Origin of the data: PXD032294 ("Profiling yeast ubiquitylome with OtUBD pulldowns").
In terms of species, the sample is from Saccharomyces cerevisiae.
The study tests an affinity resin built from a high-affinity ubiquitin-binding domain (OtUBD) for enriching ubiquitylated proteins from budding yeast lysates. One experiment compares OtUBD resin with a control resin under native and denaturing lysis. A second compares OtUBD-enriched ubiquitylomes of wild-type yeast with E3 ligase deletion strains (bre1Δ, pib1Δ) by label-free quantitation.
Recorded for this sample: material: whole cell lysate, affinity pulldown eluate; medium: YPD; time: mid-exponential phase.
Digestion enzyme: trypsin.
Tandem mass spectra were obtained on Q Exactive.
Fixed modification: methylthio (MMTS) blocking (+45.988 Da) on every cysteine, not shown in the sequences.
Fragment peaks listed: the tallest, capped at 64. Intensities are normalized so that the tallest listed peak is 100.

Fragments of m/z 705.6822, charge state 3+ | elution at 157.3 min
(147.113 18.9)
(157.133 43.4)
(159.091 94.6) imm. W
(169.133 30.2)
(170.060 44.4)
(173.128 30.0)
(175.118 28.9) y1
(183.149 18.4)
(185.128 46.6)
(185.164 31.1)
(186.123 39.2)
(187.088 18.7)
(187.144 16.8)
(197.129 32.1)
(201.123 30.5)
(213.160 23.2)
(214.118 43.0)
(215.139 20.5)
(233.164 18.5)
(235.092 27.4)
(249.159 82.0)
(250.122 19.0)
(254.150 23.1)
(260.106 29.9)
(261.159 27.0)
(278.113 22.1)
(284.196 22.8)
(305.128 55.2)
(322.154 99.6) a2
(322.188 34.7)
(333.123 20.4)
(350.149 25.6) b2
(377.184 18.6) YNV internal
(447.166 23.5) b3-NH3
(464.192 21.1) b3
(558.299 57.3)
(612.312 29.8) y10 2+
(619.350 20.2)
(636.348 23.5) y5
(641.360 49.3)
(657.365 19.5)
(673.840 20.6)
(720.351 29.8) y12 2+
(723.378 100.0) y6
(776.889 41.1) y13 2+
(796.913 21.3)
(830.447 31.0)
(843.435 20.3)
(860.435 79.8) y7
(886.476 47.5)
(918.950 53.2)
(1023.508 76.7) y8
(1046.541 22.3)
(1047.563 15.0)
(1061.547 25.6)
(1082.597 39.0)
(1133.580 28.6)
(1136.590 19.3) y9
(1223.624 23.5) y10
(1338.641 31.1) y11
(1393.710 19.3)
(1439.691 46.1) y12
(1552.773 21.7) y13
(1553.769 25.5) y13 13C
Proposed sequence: WYNVLTDSLYHSLNFSR
Estimated confidence: 99%
Competing matches: none in contention
PTMs: none; Formula: C98H139N25O28; Calculated monoisotopic mass: 2114.0221 Da; Share of listed intensity explained: 39%; From protein: Nucleoporin NUP82 (NUP82, P40368); Position in protein: 45-61; Measured neutral mass: 2114.025 Da; Order taken from the database: W1-Y2, L13-S16